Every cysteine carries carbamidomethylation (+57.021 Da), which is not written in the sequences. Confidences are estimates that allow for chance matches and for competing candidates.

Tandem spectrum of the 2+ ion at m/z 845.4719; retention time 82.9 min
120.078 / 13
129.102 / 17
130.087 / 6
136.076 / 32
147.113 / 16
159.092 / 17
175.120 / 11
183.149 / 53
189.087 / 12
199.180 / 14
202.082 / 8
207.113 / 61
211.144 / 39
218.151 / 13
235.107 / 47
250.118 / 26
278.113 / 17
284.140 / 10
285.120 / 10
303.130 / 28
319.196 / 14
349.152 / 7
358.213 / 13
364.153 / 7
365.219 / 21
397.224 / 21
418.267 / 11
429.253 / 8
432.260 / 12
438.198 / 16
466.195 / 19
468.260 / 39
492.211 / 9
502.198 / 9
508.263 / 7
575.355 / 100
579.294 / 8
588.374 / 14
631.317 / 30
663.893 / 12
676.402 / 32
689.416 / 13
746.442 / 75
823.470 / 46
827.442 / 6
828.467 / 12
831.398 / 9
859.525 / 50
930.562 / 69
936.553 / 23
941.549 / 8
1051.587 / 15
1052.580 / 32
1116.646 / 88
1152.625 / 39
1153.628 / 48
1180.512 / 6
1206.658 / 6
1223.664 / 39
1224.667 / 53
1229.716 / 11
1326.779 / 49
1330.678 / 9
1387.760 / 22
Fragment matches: y1 = 147.11 | y3 = 319.20 | y4 = 418.27 | y6 = 588.37 | y7 = 689.42 | y8 = 746.44 | y9 = 859.53 | y10 = 930.56 | y11 = 1116.65 | y12 = 1229.72 | y13 = 1326.78 | y13++ = 663.89 | b2 = 235.11 | b3 = 364.15 | b7 = 831.40 | y1-H2O = 129.10 | y1-NH3 = 130.09 | a2 = 207.11 | internal PIW = 397.22 | internal PIWA = 468.26 | Imm-Y = 136.08 | Imm-W = 159.09
Potential peptides:
- AYEPIWAIGTGLVATK (probable)
Modifications: none
Elemental formula: C80H124N18O22
Calculated mass: 1688.9138 Da
Mass error: +9.2 ppm
Matched intensity: 43%
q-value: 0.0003
Protein's organism: Sordaria macrospora
Measured neutral mass: 1688.929 Da
Peptide ends: one end was not made by the enzyme
Order not shown by the fragments: A1-Y2, G11-L12, A14-T15

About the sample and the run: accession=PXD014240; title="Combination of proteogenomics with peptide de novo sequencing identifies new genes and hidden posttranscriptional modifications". Material from Sordaria macrospora was analysed. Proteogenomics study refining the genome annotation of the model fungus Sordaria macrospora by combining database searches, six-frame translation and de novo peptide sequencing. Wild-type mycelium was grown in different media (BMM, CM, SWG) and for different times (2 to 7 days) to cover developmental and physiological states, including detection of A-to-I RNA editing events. Recorded for this sample: strain: R19027 (wild type); genotype: wild type; genome: PRJNA391581; material: mycelium; time: 7 days; medium: BMM liquid medium; method: trypsin digestion, pH 8. Proteins were subjected to digestion with trypsin.